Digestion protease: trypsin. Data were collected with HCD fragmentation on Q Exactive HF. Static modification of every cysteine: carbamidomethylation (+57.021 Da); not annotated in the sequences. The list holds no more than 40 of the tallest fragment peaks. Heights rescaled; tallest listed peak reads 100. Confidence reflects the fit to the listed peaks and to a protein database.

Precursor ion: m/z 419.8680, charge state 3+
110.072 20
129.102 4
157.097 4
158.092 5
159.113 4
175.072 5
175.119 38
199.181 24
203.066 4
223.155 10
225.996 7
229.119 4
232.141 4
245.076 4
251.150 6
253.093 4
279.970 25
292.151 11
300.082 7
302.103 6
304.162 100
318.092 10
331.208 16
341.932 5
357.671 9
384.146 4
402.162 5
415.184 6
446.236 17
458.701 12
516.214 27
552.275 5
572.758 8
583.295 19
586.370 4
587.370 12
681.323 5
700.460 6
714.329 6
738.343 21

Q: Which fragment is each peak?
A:
175.119	y1 +R
232.141	y2 +G
331.208	y3 +V
446.236	y4 +D
583.295	y5 +H
292.151	y5^2+
714.329	y6 +M
357.671	y6^2+
415.184	y7^2+ +D
458.701	y8^2+ +S
516.214	y9^2+ +D
572.758	y10^2+ +I
158.092	y1-NH3
199.181	a2
129.102	int(VG-CO)
157.097	int(VG)
175.072	int(DS-CO)
203.066	int(DS)
229.119	int(ID)
253.093	int(HD)
300.082	int(DSD-H2O)
318.092	int(DSD)
110.072	imm H

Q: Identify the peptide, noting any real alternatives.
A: {"IIDSDMHDVGR": "very strong"}

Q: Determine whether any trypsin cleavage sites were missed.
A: It has none.